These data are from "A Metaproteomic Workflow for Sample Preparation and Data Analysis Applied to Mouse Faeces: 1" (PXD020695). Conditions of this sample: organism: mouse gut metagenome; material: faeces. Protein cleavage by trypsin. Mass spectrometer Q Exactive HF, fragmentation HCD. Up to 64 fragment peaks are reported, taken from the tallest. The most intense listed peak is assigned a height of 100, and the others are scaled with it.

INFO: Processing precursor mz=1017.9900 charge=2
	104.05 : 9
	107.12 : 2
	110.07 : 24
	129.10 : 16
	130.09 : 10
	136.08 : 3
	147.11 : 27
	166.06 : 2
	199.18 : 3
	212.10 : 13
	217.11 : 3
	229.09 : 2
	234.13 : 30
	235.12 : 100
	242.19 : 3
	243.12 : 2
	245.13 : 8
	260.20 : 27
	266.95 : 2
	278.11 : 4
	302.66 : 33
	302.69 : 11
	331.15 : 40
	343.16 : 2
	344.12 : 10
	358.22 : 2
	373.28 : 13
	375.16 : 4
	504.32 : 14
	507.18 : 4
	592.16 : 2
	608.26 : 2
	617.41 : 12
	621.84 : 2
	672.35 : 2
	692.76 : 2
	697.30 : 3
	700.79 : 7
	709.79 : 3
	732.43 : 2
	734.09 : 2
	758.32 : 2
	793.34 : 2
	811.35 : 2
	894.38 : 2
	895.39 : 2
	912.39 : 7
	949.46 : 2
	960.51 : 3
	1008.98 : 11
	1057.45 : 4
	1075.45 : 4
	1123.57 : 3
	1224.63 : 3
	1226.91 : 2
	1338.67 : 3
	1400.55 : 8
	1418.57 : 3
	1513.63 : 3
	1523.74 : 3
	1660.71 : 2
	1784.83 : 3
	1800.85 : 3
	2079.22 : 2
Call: HPNYNANTYNNDIMLIK
Confidence: confident, 99%
Molecular formula: C89H135N25O28S; Calculated mass: 2033.9629 Da; Precursor error: +1.2 ppm; Bonds covered: 13 of 16; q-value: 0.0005; Order not shown by the fragments: N3-Y4, N5-A6
Fragment matches: imm. M at 104.05 | imm. H at 110.07 | y1-H2O at 129.10 | y1-NH3 at 130.09 | imm. Y at 136.08 | y1 at 147.11 | internal PN at 212.10 | b2-H2O at 217.11 | internal NN at 229.09 | b2 at 235.12 | y2-H2O at 242.19 | internal IM at 245.13 | y2 at 260.20 | internal NY at 278.11 | b3-H2O at 331.15 | internal NDI at 343.16 | internal NND at 344.12 | internal IML at 358.22 | y3 at 373.28 | internal PNY at 375.16 | y4 at 504.32 | internal YNND at 507.18 | b5-H2O at 608.26 | y5 at 617.41 | b6 at 697.30 | b12-H2O 2+ at 700.79 | b12 2+ at 709.79 | y6 at 732.43 | b7-H2O at 793.34 | b7 at 811.35 | b8-H2O at 894.38 | b8-H2O M+1 at 895.39 | b8 at 912.39 | y16 2+ at 949.46 | y8 at 960.51 | parent-H2O 2+ at 1008.98 | b9-H2O at 1057.45 | b9 at 1075.45 | y9 at 1123.57 | y10 at 1224.63 | y11 at 1338.67 | b12-H2O at 1400.55 | b12 at 1418.57 | b13-H2O at 1513.63 | y13 at 1523.74 | y15 at 1800.85